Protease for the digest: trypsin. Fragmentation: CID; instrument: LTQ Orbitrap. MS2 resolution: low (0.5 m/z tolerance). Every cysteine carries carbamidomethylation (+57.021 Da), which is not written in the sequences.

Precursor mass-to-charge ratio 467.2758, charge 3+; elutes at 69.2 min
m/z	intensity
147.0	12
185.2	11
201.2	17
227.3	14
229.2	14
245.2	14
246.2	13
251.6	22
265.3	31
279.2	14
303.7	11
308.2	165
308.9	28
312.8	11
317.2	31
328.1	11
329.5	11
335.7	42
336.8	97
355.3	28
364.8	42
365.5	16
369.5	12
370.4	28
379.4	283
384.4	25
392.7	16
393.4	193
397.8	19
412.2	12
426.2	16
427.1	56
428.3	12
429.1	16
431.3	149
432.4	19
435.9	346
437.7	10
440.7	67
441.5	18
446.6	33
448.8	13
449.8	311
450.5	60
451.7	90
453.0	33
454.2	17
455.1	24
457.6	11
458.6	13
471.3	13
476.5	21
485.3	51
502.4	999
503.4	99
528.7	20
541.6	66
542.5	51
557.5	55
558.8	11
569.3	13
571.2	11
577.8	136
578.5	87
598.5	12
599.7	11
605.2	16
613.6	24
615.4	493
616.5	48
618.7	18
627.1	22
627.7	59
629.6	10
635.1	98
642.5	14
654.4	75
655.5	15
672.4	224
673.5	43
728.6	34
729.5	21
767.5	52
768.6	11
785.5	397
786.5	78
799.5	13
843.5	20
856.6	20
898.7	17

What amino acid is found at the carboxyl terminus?
K, lysine.

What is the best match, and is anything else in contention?
#1 MLRGVDILANAVK - 0.99

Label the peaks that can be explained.
y3	317.2
y4	431.3
y5	502.4
y6	615.4
y6^2	308.2
y7	728.6
y7^2	364.8
y8	843.5
y11^2	578.5
y12^2	635.1
b5	557.5
b6	672.4
b6^2	336.8
b7	785.5
b7^2	393.4
b8^2	449.8
b11^2	577.8
y4 13C	432.4
y5 13C	503.4
y6 13C	616.5
b6 13C	673.5
b7 13C	786.5